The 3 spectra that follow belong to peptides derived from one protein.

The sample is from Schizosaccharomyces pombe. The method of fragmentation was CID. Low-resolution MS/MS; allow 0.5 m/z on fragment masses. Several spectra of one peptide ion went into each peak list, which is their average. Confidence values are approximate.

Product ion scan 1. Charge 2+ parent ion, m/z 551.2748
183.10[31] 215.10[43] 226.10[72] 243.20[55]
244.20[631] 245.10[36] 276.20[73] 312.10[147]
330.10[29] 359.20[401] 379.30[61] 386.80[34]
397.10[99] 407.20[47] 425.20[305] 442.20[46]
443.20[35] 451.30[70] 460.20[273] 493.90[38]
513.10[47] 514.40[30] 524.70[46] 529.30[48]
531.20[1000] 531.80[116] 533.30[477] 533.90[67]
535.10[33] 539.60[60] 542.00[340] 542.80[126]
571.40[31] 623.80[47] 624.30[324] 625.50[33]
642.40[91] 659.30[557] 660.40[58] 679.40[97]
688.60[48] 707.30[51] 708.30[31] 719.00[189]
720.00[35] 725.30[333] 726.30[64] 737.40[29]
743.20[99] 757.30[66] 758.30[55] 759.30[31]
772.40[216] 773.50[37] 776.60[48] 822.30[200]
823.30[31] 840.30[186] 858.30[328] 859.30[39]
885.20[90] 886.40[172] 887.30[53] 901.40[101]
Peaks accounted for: 183.10 = b2-H2O; 226.10 = y2-H2O; 244.20 = y2; 312.10 = b3-H2O; 330.10 = b3; 359.20 = y3; 425.20 = b4-H2O; 451.30 = y8++; 460.20 = y4; 531.20 = y5; 542.00 = prec-H2O++; 624.30 = b6-H2O; 642.40 = b6; 659.30 = y6; 660.40 = y6 isotope; 725.30 = b7-H2O; 743.20 = b7; 772.40 = y7; 773.50 = y7 isotope; 840.30 = b8-H2O; 858.30 = b8; 859.30 = b8 isotope; 901.40 = y8
Peptide: EAELQATDPK [0.99]

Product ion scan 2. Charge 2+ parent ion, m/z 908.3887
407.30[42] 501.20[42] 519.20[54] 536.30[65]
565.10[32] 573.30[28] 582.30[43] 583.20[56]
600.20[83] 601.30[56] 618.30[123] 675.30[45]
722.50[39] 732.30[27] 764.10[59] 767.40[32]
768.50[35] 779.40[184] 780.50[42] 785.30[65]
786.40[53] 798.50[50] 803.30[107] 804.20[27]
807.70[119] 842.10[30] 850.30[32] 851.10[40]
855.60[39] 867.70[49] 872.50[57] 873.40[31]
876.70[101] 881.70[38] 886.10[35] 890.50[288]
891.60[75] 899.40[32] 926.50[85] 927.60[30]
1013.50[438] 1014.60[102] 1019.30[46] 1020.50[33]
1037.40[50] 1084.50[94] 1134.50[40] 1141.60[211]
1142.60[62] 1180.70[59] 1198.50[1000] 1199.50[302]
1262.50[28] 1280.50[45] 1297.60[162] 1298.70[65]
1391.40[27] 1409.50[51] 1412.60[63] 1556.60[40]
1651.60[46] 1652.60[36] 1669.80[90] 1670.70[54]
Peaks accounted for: 407.30 = y3; 501.20 = b5-H2O; 519.20 = b5; 536.30 = y4; 600.20 = b6-H2O; 618.30 = b6; 675.30 = b7; 722.50 = y6; 732.30 = b8; 779.40 = y7; 780.50 = y7 isotope; 785.30 = b9-H2O; 803.30 = b9; 804.20 = b9 isotope; 807.70 = y16++; 890.50 = b10; 891.60 = b10 isotope; 899.40 = prec-H2O++; 926.50 = y8; 927.60 = y8 isotope; 1013.50 = y9; 1014.60 = y9 isotope; 1019.30 = b11-H2O; 1037.40 = b11; 1084.50 = y10; 1134.50 = b13-NH3; 1141.60 = y11; 1142.60 = y11 isotope; 1198.50 = y12; 1199.50 = y12 isotope; 1262.50 = b14-H2O; 1280.50 = b14; 1297.60 = y13; 1298.70 = y13 isotope; 1409.50 = b15; 1412.60 = y14; 1556.60 = b16; 1651.60 = b17-H2O; 1669.80 = b17; 1670.70 = b17 isotope
Peptide: DSSNDVGGASM[Oxidation]GGEEFLK [0.99]

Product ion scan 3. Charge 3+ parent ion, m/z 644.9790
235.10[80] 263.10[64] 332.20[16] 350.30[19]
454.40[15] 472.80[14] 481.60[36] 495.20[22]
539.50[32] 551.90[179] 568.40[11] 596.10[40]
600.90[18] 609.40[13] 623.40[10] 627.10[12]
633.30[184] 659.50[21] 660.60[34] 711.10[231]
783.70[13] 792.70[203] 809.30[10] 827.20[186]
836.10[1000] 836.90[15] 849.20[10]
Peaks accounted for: 235.10 = a2; 263.10 = b2; 495.20 = b4-H2O; 539.50 = y9++; 551.90 = y14-H2O+++; 596.10 = y10++; 660.60 = y11++; 711.10 = y12++; 792.70 = y13++; 827.20 = y14-H2O++; 836.10 = y14++
Peptide: DFSYTEIDEHEIPIPK [0.99]

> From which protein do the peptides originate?
Chromodomain helicase hrp1 (hrp1, Q9US25).

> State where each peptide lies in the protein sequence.
DFSYTEIDEHEIPIPK (114-129), DSSNDVGGASMGGEEFLK (911-928), EAELQATDPK (1036-1045).

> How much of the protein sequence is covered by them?
44 of 1373 residues, which is 3%.